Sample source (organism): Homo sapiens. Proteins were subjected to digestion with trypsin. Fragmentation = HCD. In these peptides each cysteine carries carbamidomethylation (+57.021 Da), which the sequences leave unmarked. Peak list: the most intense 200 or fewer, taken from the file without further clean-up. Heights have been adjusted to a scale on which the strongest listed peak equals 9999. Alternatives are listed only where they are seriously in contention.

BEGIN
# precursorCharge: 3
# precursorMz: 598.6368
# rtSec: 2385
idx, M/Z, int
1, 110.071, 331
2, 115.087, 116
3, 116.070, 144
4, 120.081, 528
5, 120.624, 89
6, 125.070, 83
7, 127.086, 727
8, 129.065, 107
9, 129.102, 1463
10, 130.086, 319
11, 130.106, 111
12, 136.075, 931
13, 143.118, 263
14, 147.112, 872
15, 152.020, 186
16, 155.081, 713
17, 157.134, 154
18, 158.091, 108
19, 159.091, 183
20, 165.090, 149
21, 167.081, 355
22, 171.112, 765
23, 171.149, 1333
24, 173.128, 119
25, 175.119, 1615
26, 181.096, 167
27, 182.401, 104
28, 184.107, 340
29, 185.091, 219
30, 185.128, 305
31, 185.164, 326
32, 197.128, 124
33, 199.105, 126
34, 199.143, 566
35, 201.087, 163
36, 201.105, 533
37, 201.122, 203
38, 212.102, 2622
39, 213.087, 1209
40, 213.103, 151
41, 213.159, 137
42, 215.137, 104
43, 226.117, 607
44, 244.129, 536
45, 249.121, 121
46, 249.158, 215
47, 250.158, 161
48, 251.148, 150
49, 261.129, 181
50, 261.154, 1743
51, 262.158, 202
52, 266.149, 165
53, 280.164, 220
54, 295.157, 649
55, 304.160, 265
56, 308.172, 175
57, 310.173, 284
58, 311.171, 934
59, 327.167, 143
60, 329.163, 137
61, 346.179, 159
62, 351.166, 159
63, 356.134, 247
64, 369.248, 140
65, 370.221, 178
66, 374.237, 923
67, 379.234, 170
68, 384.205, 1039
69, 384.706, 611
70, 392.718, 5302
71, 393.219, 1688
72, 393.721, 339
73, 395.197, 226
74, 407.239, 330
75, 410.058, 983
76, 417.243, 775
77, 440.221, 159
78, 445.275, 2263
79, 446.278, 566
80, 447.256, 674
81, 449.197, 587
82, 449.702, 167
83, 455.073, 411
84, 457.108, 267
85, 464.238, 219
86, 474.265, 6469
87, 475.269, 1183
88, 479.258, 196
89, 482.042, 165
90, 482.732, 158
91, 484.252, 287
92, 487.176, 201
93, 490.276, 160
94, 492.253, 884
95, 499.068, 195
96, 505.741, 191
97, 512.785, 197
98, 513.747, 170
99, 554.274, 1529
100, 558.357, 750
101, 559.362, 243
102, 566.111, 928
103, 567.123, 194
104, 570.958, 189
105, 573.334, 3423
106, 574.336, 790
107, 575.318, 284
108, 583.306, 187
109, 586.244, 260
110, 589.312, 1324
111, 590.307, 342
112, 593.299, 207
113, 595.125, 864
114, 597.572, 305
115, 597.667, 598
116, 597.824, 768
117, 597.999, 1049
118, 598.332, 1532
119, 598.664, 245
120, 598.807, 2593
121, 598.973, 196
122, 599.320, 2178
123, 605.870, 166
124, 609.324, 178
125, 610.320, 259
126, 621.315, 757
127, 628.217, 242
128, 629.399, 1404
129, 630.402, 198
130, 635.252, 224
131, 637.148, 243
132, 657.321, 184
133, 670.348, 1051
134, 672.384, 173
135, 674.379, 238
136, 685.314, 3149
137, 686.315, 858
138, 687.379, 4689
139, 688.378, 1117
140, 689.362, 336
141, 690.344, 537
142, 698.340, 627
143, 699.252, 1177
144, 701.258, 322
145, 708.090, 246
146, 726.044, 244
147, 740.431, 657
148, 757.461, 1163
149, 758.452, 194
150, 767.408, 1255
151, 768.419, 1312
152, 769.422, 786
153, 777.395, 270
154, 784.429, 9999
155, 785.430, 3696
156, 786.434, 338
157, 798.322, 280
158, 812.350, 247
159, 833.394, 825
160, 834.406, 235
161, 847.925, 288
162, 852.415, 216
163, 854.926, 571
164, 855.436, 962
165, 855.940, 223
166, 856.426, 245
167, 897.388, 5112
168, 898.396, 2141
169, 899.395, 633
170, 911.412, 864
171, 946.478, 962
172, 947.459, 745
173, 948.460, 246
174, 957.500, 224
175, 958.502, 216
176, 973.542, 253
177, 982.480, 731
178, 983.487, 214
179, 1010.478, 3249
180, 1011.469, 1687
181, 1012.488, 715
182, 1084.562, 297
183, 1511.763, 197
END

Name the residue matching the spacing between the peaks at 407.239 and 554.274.
The step is 147.035; methionine (M) with oxidation has residue mass 147.035 and matches it.

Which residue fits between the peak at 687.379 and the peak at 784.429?
Difference 97.050, in line with proline (P) (residue mass 97.053).

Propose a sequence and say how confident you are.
{"VVAHM[+15.9949]MPDLPNVGLER": "95%"}

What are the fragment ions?
784.429 y7 | 474.265 y4 | 392.718 y7^2 | 897.388 b8 | 687.379 y6 | 785.430 y7 M+1 | 573.334 y5 | 1010.478 b9 | 685.314 b6 | 212.102 PN internal | 898.396 b8 M+1 | 393.219 y7^2 M+1 | 175.119 y1 | 554.274 b5 | 171.149 a2 | 767.408 y7-17 | 213.087 PD internal | 475.269 y4 M+1 | 688.378 y6 M+1 | 670.348 y6-17 | 384.205 y7-17^2 | 946.478 b9-64 | 311.171 PNV internal | 686.315 b6 M+1 | 833.394 b8-64 | 574.336 y5 M+1 | 417.243 y3 | 171.112 VA internal | 621.315 b6-64 | 982.480 a9 | 899.395 b8 M+2 | 384.706 y7-17^2 M+1 | 449.197 b8^2 | 199.143 b2 | 184.107 PN-28 internal | 393.721 y7^2 M+2 | 786.434 y7 M+2 | 110.071 Imm-H | 407.239 b4 | 847.925 y15^2 | 304.160 y2 | 143.118 VA-28 internal | 610.320 PNVGLE internal | 185.091 PD-28 internal | 983.487 a9 M+1 | 487.176 AHM[+15.9949]M internal | 505.741 b9^2 | 657.321 a6 | 308.172 VAH internal | 449.702 b8^2 M+1 | 490.276 b5-64 | 213.103 PN internal M+1 | 158.091 y1-17